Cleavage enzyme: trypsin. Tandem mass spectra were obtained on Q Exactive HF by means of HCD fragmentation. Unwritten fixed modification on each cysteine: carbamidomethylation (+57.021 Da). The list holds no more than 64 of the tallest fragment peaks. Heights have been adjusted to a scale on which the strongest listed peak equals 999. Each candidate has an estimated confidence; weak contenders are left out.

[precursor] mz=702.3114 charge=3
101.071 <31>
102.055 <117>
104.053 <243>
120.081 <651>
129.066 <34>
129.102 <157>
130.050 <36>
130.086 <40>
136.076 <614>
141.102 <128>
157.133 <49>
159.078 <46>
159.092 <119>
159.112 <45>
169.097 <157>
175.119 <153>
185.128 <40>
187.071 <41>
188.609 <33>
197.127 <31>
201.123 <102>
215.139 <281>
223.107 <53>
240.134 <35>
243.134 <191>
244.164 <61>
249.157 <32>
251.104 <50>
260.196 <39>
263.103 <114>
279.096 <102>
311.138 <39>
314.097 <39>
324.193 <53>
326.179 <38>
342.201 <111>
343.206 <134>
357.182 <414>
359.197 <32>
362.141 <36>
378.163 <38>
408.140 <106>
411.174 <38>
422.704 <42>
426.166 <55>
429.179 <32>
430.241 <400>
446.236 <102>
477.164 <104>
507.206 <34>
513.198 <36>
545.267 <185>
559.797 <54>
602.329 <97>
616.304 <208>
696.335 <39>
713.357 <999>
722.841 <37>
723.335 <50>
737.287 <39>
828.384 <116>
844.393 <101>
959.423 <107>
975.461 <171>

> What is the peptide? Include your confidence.
#1 EIVYDESYFDMPADSPAR - secure

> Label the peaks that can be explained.
m/z 102.06: a1+
m/z 104.05: immonium M
m/z 120.08: immonium F
m/z 136.08: immonium Y
m/z 141.10: int PA-CO
m/z 159.08: int AD-CO
m/z 169.10: int PA
m/z 175.12: y1+
m/z 187.07: int AD
m/z 215.14: a2+
m/z 223.11: int SY-CO
m/z 243.13: b2+
m/z 251.10: int SY
m/z 263.10: int FD
m/z 279.10: int YD
m/z 311.14: int YF
m/z 324.19: b3-H2O+
m/z 326.18: y3-NH3+
m/z 342.20: b3+
m/z 343.21: y3+
m/z 357.18: y7++
m/z 378.16: int VYD
m/z 408.14: int YDE
m/z 422.70: y8++
m/z 426.17: int YFD
m/z 430.24: y4+
m/z 507.21: int VYDE
m/z 513.20: int SYFD
m/z 545.27: y5+
m/z 616.30: y6+
m/z 696.34: y7-NH3+
m/z 713.36: y7+
m/z 844.39: y8+
m/z 959.42: y9+

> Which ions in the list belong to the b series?
b2 and b3.

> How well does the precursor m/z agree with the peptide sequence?
The calculated m/z is 702.3105, so the error is +1.3 ppm.